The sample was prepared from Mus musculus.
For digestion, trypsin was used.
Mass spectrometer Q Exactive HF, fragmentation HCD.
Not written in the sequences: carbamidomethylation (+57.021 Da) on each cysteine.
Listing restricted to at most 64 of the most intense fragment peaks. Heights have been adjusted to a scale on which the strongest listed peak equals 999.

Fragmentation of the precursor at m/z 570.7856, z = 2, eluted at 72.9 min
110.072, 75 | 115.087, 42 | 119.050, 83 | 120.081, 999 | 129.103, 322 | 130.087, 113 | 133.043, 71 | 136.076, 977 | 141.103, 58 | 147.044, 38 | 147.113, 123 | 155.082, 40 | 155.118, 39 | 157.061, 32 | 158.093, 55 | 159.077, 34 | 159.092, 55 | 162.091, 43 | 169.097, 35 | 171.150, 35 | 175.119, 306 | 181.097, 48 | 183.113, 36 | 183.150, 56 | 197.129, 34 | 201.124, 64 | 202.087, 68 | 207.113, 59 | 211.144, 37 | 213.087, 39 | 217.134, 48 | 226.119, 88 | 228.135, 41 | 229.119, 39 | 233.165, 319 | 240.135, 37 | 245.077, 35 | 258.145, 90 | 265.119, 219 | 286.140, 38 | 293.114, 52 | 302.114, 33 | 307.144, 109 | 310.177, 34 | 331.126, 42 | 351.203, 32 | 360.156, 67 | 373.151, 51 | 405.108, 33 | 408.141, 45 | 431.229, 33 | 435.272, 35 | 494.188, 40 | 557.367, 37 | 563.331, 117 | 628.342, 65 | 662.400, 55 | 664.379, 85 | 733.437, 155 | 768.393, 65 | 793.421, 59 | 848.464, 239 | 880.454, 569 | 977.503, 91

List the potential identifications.
YEDAVQFIR, 90%

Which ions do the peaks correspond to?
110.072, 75 none | 115.087, 42 none | 119.050, 83 none | 120.081, 999 immonium F | 129.103, 322 none | 130.087, 113 none | 133.043, 71 none | 136.076, 977 immonium Y | 141.103, 58 none | 147.044, 38 none | 147.113, 123 none | 155.082, 40 none | 155.118, 39 none | 157.061, 32 none | 158.093, 55 y1-NH3 | 159.077, 34 none | 159.092, 55 none | 162.091, 43 none | 169.097, 35 none | 171.150, 35 none | 175.119, 306 y1 | 181.097, 48 none | 183.113, 36 none | 183.150, 56 none | 197.129, 34 none | 201.124, 64 none | 202.087, 68 none | 207.113, 59 none | 211.144, 37 none | 213.087, 39 none | 217.134, 48 none | 226.119, 88 none | 228.135, 41 internal VQ | 229.119, 39 none | 233.165, 319 none | 240.135, 37 none | 245.077, 35 internal ED | 258.145, 90 none | 265.119, 219 a2 | 286.140, 38 internal DAV | 293.114, 52 b2 | 302.114, 33 none | 307.144, 109 none | 310.177, 34 none | 331.126, 42 none | 351.203, 32 none | 360.156, 67 none | 373.151, 51 none | 405.108, 33 none | 408.141, 45 b3 | 431.229, 33 none | 435.272, 35 y3 | 494.188, 40 none | 557.367, 37 none | 563.331, 117 y4 | 628.342, 65 none | 662.400, 55 y5 | 664.379, 85 none | 733.437, 155 y6 | 768.393, 65 none | 793.421, 59 none | 848.464, 239 y7 | 880.454, 569 none | 977.503, 91 y8

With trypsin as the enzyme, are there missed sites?
It has none.

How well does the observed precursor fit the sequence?
Using the theoretical m/z of 570.7878, one obtains an error of -3.9 ppm.

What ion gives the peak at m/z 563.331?
The signal at m/z 563.331 corresponds to y4, namely the last 4 residues (QFIR), charge 1+.